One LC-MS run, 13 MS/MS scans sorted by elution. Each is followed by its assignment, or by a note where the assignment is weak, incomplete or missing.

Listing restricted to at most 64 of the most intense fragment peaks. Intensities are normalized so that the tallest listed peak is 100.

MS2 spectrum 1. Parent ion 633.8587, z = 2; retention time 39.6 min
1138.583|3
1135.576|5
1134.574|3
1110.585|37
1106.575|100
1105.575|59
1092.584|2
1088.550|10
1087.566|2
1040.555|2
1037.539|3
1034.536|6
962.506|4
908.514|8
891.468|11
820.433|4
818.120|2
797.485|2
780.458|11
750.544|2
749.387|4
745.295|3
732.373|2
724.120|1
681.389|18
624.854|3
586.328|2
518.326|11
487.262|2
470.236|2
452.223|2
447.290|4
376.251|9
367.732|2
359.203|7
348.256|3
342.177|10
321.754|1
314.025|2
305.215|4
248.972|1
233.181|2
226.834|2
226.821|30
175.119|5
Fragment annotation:
681.389 → b4+
780.458 → b5+
891.468 → y8+
518.326 → b3+
342.177 → y3-NH3+
376.251 → b1+
908.514 → b6+
359.203 → y3+
175.119 → y1+
820.433 → y7+
749.387 → y6+
447.290 → b2+
305.215 → whole tag
348.256 → a1+
624.854 → p-H2O++
586.328 → y5+
470.236 → y4-NH3+
487.262 → y4+
732.373 → y6-NH3+
Assignment: (+304.21)-AAAYVQPSR 0.99
Share of listed intensity explained: 30% | Bonds covered: 7 of 8

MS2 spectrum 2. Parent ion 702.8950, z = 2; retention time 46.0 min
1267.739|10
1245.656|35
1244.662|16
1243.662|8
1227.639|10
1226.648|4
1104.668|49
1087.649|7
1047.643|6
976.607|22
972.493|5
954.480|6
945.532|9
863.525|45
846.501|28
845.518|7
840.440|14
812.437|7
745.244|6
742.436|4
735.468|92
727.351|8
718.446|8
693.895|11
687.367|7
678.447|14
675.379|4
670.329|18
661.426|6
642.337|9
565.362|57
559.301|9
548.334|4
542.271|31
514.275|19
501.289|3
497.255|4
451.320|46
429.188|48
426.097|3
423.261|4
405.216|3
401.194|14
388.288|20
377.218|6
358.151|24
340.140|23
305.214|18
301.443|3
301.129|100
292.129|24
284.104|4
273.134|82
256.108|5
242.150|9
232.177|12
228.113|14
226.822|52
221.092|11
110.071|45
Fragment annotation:
301.129 → b2+
735.468 → y4+
273.134 → a2+
565.362 → y2+
1104.668 → y8+
429.188 → b4+
451.320 → y1+
863.525 → y5+
110.071 → H immonium
542.271 → b5+
846.501 → y5-NH3+
358.151 → b3+
292.129 → int YGA
340.140 → b3-H2O+
976.607 → y6+
514.275 → a5+
670.329 → b6+
305.214 → whole tag
678.447 → y3+
401.194 → a4+
840.440 → b8+
221.092 → int YG
693.895 → p-H2O++
1267.739 → y9+
642.337 → a6+
242.150 → int LQ
718.446 → y4-NH3+
727.351 → b7+
1087.649 → y8-NH3+
812.437 → a8+
954.480 → b9+
661.426 → y3-NH3+
1047.643 → y7+
548.334 → y2-NH3+
405.216 → int YGAL
Assignment: HYGALQGLNK(+304.21) 0.90
Share of listed intensity explained: 78% | Bonds covered: 9 of 9

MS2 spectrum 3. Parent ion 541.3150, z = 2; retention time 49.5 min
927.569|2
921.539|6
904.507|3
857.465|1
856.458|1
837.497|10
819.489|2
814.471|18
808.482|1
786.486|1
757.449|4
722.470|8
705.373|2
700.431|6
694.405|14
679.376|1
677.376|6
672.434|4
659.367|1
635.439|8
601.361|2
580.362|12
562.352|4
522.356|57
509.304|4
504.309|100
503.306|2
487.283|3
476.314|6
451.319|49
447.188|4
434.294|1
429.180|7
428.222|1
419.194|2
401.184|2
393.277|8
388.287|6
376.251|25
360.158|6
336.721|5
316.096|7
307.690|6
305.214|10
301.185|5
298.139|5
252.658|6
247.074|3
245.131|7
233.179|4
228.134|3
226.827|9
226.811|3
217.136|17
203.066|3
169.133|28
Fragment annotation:
522.356 → y2+
451.319 → y1+
217.136 → a2+
837.497 → y5+
305.214 → whole tag
635.439 → y3+
722.470 → y4+
245.131 → b2+
429.180 → b4-H2O+
360.158 → b3+
447.188 → b4+
819.489 → y5-H2O+
419.194 → a4+
434.294 → y1-NH3+
Assignment: LMDSIAK(+304.21) 0.99
Share of listed intensity explained: 36% | Bonds covered: 5 of 6

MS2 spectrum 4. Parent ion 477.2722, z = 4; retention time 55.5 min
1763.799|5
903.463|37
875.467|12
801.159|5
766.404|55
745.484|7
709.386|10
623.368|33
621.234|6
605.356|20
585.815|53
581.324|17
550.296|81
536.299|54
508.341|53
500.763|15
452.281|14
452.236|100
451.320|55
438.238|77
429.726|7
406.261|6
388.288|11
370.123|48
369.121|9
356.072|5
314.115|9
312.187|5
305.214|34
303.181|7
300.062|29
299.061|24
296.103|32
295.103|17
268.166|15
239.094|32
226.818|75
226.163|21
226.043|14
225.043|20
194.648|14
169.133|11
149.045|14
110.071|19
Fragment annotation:
452.236 → b5++
550.296 → b7++
451.320 → y1+
766.404 → b4+
508.341 → y2+
585.815 → b8++
903.463 → b5+
305.214 → whole tag
623.368 → y3+
226.163 → y1++
605.356 → y3-H2O+
110.071 → H immonium
581.324 → b2+
500.763 → b6++
268.166 → int PVA
452.281 → b1+
875.467 → a5+
709.386 → b3+
312.187 → y3++
Assignment: (+304.21)-FEQGHPVALN(+0.98)GK(+304.21) 0.90
Share of listed intensity explained: 55% | Bonds covered: 11 of 11

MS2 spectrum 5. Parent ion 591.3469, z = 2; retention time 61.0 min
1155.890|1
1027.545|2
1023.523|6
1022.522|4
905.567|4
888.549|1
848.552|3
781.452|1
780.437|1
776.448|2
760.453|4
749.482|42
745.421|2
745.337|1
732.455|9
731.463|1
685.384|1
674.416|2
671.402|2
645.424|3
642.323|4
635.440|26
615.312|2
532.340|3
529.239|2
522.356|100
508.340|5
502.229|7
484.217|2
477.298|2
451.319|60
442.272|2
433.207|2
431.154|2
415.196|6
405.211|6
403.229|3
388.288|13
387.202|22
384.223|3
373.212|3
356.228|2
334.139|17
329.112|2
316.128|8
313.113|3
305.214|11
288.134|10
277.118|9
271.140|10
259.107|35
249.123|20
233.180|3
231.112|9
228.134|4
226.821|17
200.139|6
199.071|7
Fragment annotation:
522.356 → y2+
451.319 → y1+
749.482 → y4+
259.107 → b2-H2O+
635.440 → y3+
249.123 → a2+
334.139 → b3+
305.214 → whole tag
271.140 → int GVN
732.455 → y4-NH3+
277.118 → b2+
316.128 → b3-H2O+
415.196 → b4-H2O+
200.139 → int NL-CO
405.211 → a4+
228.134 → int NL
642.323 → b6-H2O+
905.567 → y6+
848.552 → y5+
384.223 → int GVNL
529.239 → b5-H2O+
433.207 → b4+
888.549 → y6-NH3+
Assignment: EFGVNLAK(+304.21) 0.99
Share of listed intensity explained: 72% | Bonds covered: 6 of 7

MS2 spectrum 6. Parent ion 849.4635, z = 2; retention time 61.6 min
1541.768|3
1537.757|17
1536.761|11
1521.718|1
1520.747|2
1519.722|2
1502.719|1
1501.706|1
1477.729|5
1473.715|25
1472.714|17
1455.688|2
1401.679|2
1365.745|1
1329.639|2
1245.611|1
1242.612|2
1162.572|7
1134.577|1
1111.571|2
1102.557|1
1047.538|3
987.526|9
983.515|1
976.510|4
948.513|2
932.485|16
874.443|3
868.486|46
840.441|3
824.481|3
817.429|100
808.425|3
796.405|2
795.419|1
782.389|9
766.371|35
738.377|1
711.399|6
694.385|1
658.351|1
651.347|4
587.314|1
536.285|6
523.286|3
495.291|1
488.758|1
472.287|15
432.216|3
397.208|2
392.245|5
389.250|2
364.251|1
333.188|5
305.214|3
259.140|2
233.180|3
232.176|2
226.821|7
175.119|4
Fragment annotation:
987.526 → y9+
711.399 → b3+
333.188 → y3+
175.119 → y1+
824.481 → b4+
874.443 → y8+
305.214 → whole tag
1102.557 → y10+
1365.745 → b9+
Assignment: (+304.21)-KYDIPVVMDSAR 0.40 / K(+304.21)YDIPVVMDSAR 0.25 / anything else 0.35
The peaks do not settle the modification site.

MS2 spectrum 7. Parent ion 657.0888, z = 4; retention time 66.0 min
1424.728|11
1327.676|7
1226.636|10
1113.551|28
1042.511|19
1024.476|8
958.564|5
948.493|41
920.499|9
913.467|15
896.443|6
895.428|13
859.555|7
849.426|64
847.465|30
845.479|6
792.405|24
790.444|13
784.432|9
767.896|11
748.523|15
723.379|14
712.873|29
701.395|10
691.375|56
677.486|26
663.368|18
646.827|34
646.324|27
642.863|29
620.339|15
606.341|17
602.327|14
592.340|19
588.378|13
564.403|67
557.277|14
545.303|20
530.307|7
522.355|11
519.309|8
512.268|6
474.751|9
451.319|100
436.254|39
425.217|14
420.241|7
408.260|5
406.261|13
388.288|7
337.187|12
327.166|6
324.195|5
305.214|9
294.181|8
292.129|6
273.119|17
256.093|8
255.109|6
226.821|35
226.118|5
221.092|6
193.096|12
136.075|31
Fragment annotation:
451.319 → y1+
642.863 → y8++
792.405 → y11-NH3++
592.340 → b2+
723.379 → b3+
895.428 → b5+
588.378 → y2+
406.261 → b1+
305.214 → whole tag
1024.476 → b6+
530.307 → y6++
845.479 → y4+
327.166 → int PQT
958.564 → y5+
Assignment: (+304.21)-TWMGDEANMPQTLQEHK(+304.21) as its M+1 isotope 0.85 / anything else 0.15
Share of listed intensity explained: 23% | Bonds covered: 11 of 16

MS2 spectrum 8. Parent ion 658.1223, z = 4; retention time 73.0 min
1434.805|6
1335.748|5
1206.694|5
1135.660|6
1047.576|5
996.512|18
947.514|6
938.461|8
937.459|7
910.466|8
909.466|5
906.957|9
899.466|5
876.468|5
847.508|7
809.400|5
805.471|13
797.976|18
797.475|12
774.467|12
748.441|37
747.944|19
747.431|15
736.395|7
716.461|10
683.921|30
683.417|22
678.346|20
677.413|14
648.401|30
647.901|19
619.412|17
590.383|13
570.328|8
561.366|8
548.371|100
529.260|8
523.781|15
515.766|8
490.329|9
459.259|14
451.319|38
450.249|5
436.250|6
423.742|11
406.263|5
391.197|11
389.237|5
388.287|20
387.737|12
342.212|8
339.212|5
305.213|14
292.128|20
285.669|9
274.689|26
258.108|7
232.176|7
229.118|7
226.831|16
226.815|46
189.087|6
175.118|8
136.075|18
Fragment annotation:
548.371 → y2+
451.319 → y1+
683.921 → y8++ isotope
648.401 → y7++ isotope
274.689 → y2++
683.417 → y8++
747.944 → y9++
647.901 → y7++
797.976 → y10++ isotope
136.075 → Y immonium
619.412 → y3+
305.213 → whole tag
805.471 → y5+
797.475 → y10++
391.197 → int VYQ
561.366 → int AGK(+304.21)
938.461 → b9+ isotope
529.260 → b6-H2O+
258.108 → b3-H2O+
937.459 → b9+
189.087 → b2+
809.400 → b8+
909.466 → a9+
Assignment: TSSTGLVYQVVEAGK(+304.21)GEAPK(+304.21) 0.99
Share of listed intensity explained: 49% | Bonds covered: 11 of 19

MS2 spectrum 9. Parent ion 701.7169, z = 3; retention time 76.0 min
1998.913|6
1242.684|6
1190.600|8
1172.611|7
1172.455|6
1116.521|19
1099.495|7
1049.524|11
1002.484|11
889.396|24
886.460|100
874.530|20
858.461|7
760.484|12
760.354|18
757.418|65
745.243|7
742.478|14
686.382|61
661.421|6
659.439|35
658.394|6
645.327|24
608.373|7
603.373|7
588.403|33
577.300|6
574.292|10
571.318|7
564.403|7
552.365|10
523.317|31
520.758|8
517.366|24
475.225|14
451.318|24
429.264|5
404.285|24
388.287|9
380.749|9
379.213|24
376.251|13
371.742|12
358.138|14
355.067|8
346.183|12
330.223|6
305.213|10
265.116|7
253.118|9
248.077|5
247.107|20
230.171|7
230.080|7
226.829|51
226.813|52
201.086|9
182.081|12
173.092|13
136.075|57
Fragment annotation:
659.439 → b4+
588.403 → b3+
645.327 → y6+
889.396 → y8+
404.285 → b1+
517.366 → b2+
874.530 → b6+
1116.521 → y10+
760.354 → y7+
475.225 → y4+
742.478 → b5-H2O+
760.484 → b5+
346.183 → y3+
1002.484 → y9+
574.292 → y5+
305.213 → whole tag
1099.495 → y10-NH3+
Assignment: (+304.21)-VIAATNLNLEDAVENGR 0.70 / (+304.21)-VIAATNLNLDEAVENGR 0.30
The fragments do not clearly separate these candidates.

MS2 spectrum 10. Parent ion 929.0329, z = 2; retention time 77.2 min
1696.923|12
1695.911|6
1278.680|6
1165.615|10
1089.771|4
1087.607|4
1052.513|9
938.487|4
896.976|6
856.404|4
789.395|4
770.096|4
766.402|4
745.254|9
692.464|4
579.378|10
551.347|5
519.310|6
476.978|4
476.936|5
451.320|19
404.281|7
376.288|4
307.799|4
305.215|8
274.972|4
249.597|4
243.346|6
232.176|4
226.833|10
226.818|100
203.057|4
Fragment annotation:
451.320 → y1+
579.378 → y2+
1165.615 → b7+
1052.513 → b6+
305.215 → whole tag
404.281 → b1+
1278.680 → b8+
551.347 → b2+
692.464 → y3+
376.288 → a1+
938.487 → b5+
Assignment: (+304.21)-VFEQ(+0.98)ENLLQK(+304.21) 0.85 / (+304.21)-VFEQEN(+0.98)LLQK(+304.21) 0.10
The peaks do not settle the modification site.
Share of listed intensity explained: 29% | Bonds covered: 7 of 9

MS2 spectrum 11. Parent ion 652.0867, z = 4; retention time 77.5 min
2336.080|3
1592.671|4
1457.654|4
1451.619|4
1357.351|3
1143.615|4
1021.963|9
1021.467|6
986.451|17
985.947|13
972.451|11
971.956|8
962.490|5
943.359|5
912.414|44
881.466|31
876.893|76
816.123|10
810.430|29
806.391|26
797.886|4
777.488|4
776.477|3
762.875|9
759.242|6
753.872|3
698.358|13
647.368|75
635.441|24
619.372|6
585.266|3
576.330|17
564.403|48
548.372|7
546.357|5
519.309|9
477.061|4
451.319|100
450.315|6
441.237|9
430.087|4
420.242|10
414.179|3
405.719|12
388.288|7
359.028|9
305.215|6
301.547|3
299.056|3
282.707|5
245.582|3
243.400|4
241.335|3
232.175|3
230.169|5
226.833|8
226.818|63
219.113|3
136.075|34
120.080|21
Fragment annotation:
451.319 → y1+
647.368 → b4+
564.403 → y2+
136.075 → Y immonium
881.466 → b6+
810.430 → b5+
806.391 → y13++
635.441 → y3+
120.080 → F immonium
576.330 → b3+
698.358 → y11++
420.242 → b1+
762.875 → y12++
519.309 → b2+
305.215 → whole tag
619.372 → a4+
282.707 → y2++
797.886 → y13-NH3++
219.113 → int AF
753.872 → y12-H2O++
Assignment: (+304.21)-DVGAYALSESSSGSDAFALK(+304.21) and a sodium ion in place of a proton (+21.982 Da), position not fixed by the fragments 0.90

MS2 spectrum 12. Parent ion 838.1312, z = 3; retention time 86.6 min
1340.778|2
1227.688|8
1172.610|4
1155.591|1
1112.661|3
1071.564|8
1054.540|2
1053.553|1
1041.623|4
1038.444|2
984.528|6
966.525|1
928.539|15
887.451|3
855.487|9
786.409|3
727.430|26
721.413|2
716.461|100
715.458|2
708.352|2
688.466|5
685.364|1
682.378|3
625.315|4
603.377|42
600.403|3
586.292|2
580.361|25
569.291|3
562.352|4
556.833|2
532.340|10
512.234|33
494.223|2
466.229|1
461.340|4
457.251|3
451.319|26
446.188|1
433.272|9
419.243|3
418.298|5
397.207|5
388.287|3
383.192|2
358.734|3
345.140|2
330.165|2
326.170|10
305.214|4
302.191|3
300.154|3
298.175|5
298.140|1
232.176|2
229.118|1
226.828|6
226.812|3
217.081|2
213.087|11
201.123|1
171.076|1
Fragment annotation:
716.461 → b4+
603.377 → b3+
512.234 → int PDIAD
451.319 → y1+
727.430 → y3+
580.361 → y2+
928.539 → b6+
213.087 → int PD
326.170 → int IPD
532.340 → b2+
855.487 → y4+
433.272 → b1+
1227.688 → b9+
1071.564 → y6+
984.528 → y5+
688.466 → a4+
397.207 → int AIPD
1172.610 → y7+
562.352 → y2-H2O+
305.214 → whole tag
625.315 → int PDIADL
1041.623 → b7+
1112.661 → b8+
300.154 → int DIA
1340.778 → b10+
330.165 → int DLT
217.081 → int SE
345.140 → int SEQ
1054.540 → y6-NH3+
201.123 → int DI-CO
1155.591 → y7-NH3+
446.188 → int TSEQ
229.118 → int DI
966.525 → y5-H2O+
1053.553 → y6-H2O+
Assignment: (+304.21)-QVAIPDIADLTSEQFQ(+0.98)K(+304.21) 0.99
Share of listed intensity explained: 84% | Bonds covered: 15 of 16

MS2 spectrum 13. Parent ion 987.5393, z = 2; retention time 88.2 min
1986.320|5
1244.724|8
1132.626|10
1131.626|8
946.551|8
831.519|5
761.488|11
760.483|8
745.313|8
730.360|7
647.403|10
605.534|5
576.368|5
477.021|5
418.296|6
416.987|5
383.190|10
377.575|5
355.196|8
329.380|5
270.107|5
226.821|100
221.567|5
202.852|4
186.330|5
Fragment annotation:
1132.626 → b9+ isotope
383.190 → int IPDG
647.403 → b4+
1131.626 → b9+
760.483 → b5+
946.551 → b7+
1244.724 → b10+
730.360 → y7+
418.296 → b1+
270.107 → int PDG
831.519 → b6+
576.368 → b3+
Assignment: (+304.21)-IASAIAN(+0.98)GQIPDGLLSE 0.98
Share of listed intensity explained: 34% | Bonds covered: 8 of 16

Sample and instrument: The protein sample was treated with trypsin for digestion. Data acquired on Orbitrap Fusion Lumos.